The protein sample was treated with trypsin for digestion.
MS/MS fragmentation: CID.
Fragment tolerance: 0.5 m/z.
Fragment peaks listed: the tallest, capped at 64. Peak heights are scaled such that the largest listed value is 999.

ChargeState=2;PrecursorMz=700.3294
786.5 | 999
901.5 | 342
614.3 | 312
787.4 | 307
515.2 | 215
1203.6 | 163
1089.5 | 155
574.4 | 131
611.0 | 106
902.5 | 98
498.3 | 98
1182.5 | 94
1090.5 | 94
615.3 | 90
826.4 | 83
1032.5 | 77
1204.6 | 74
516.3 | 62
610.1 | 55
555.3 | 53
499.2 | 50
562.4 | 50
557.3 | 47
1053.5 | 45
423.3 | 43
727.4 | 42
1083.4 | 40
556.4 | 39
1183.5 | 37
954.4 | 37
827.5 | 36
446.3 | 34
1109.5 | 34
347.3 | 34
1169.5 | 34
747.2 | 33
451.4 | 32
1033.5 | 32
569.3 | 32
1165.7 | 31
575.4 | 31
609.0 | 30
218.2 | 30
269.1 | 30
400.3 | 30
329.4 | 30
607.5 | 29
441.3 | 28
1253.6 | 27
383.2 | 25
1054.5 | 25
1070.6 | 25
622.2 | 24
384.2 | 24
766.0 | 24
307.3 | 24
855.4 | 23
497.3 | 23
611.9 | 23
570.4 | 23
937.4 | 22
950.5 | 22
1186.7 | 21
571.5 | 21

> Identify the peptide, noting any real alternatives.
VPNGMDPDQVEAK
Est. probability: 0.99

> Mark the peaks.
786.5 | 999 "y7"
901.5 | 342 "y8"
614.3 | 312 "b6"
787.4 | 307 "y7 iso1"
515.2 | 215 "?"
1203.6 | 163 "y11"
1089.5 | 155 "y10"
574.4 | 131 "y5"
611.0 | 106 "?"
902.5 | 98 "y8 iso1"
498.3 | 98 "?"
1182.5 | 94 "b11"
1090.5 | 94 "y10 iso1"
615.3 | 90 "b6 iso1"
826.4 | 83 "b8"
1032.5 | 77 "y9"
1204.6 | 74 "y11 iso1"
516.3 | 62 "?"
610.1 | 55 "?"
555.3 | 53 "?"
499.2 | 50 "?"
562.4 | 50 "?"
557.3 | 47 "y5-NH3"
1053.5 | 45 "b10"
423.3 | 43 "?"
727.4 | 42 "?"
1083.4 | 40 "?"
556.4 | 39 "?"
1183.5 | 37 "b11 iso1"
954.4 | 37 "b9"
827.5 | 36 "b8 iso1"
446.3 | 34 "y4"
1109.5 | 34 "?"
347.3 | 34 "y3"
1169.5 | 34 "?"
747.2 | 33 "?"
451.4 | 32 "y8 2+"
1033.5 | 32 "y9 iso1"
569.3 | 32 "?"
1165.7 | 31 "?"
575.4 | 31 "y5 iso1"
609.0 | 30 "?"
218.2 | 30 "y2"
269.1 | 30 "?"
400.3 | 30 "?"
329.4 | 30 "?"
607.5 | 29 "?"
441.3 | 28 "?"
1253.6 | 27 "b12"
383.2 | 25 "?"
1054.5 | 25 "b10 iso1"
1070.6 | 25 "?"
622.2 | 24 "?"
384.2 | 24 "?"
766.0 | 24 "?"
307.3 | 24 "?"
855.4 | 23 "?"
497.3 | 23 "?"
611.9 | 23 "?"
570.4 | 23 "?"
937.4 | 22 "b9-NH3"
950.5 | 22 "?"
1186.7 | 21 "?"
571.5 | 21 "?"

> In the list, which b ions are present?
b6, b8, b9, b10, b11 and b12.

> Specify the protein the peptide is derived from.
Oligoribonuclease (Bd1346, Q6MNB4, Bdellovibrio bacteriovorus), residues 70 to 82.

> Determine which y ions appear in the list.
y2, y3, y4, y5, y7, y8, y9, y10 and y11.

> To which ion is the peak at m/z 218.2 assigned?
m/z: 218.2 | Ion: y2 | Description: the last 2 residues (AK), charge 1+